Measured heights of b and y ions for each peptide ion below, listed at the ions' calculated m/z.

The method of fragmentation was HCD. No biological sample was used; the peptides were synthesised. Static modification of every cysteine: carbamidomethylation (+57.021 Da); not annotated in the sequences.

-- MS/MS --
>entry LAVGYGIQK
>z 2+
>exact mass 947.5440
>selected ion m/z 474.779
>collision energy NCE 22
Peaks
147.11,6 y1
185.13,81 b2
275.17,4 y2
284.20,14 b3
304.67,1 y5^2
341.22,4 b4
382.72,43 y7^2
388.26,1 y3
418.24,4 y8^2
445.28,10 y4
504.28,2 b5
561.30,1 b6
608.34,13 y5
665.36,70 y6
674.39,1 b7
764.43,100 y7
802.45,3 b8
835.47,24 y8

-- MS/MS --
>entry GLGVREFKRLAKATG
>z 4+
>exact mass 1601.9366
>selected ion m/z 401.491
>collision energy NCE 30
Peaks
171.11,4 b2
177.09,9 y2
228.13,1 b3
248.12,1 y3
331.21,1 y9^3
374.22,1 y10^3
376.22,1 y4
422.77,1 y8^2
426.25,1 y11^3
459.28,5 y12^3
478.28,100 y13^3
483.30,1 b5
496.31,1 y9^2
509.98,1 b14^3
515.98,2 y14^3
560.34,1 y6
560.83,1 y10^2
612.35,1 b6

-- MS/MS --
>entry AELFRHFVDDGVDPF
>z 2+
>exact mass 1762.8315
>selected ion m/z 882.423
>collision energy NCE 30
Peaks
166.09,7 y1
201.09,4 b2
263.14,100 y2
378.17,27 y3
451.24,4 b7^2
558.29,7 b9^2
615.80,15 b10^2
617.34,8 b5
644.31,27 b11^2
693.84,6 b12^2
751.36,53 b13^2
754.40,7 b6
799.88,3 b14^2
901.47,8 b7
1000.54,10 b8
1115.56,12 b9
1230.59,17 b10
1287.61,3 b11
1386.68,14 b12
1501.71,37 b13

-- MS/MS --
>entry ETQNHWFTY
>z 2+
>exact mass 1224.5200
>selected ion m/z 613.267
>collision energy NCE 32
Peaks
182.08,100 y1
231.10,4 b2
283.13,62 y2
473.20,2 b4
522.73,1 b8^2
610.26,23 b5
753.34,4 y5
796.34,43 b6
867.38,3 y6
943.41,29 b7
995.44,2 y7
1044.45,9 b8
1096.48,2 y8

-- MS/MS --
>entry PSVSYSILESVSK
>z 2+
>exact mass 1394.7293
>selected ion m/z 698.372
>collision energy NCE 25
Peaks
147.11,13 y1
185.09,75 b2
234.14,26 y2
284.16,54 b3
333.21,6 y3
371.19,36 b4
420.25,29 y4
513.28,3 y9^2
534.26,19 b5
549.29,26 y5
606.33,16 y11^2
621.29,10 b6
662.37,38 y6
734.37,9 b7
775.46,27 y7
847.46,7 b8
862.49,75 y8
976.50,11 b9
1025.55,52 y9
1112.58,100 y10
1211.65,54 y11
1298.68,36 y12

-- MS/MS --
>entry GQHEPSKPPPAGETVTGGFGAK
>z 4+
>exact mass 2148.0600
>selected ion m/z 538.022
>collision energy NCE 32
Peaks
147.11,7 y1
186.09,3 b2
211.62,1 y4^2
218.15,3 y2
240.13,1 y5^2
275.17,9 y3
319.17,11 y7^2
320.16,1 b9^3
323.15,15 b3
368.70,1 y8^2
376.19,1 b11^3
382.69,6 b7^2
395.20,1 b12^3
422.24,6 y4
431.21,4 b8^2
452.19,40 b4
471.90,4 b14^3
479.26,13 y5
479.74,4 b9^2
528.27,2 b10^2
536.28,55 y6
538.60,5 b16^3
563.79,12 b11^2
592.30,17 b12^2
636.27,4 b6
637.33,100 y7
655.33,1 y20^3
656.82,33 b13^2
693.36,5 y15^2
707.34,34 b14^2
736.40,11 y8
756.88,5 b15^2
764.37,6 b7
837.45,5 y9
849.45,1 y18^2

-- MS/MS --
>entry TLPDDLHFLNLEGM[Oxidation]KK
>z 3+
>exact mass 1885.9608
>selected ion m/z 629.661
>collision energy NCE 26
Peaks
147.11,2 y1
215.14,12 b2
240.14,1 y4^2
479.26,1 y4
608.31,3 y5
616.83,1 y10^2
673.37,3 y11^2
730.88,4 y12^2
788.40,3 y13^2
835.43,2 y7
836.92,100 y14^2
948.52,1 y8
1095.59,1 y9

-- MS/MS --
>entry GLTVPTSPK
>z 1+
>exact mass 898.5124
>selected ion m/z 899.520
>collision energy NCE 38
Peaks
147.11,23 y1
171.11,34 b2
244.17,100 y2
272.16,71 b3
331.20,67 y3
432.25,13 y4
529.30,80 y5

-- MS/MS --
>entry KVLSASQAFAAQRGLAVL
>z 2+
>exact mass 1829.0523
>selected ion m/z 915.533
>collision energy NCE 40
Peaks
132.10,9 y1
228.17,56 b2
231.17,14 y2
341.25,53 b3
428.29,15 b4
499.32,23 b5
586.36,5 b6
628.41,27 y6
714.41,16 b7
756.47,25 y7
785.45,20 b8
827.51,55 y8
898.55,77 y9
932.52,20 b9
1003.56,21 b10
1045.62,100 y10
1074.59,5 b11
1116.65,98 y11
1244.71,46 y12
1331.74,79 y13
1402.78,27 y14
1489.81,25 y15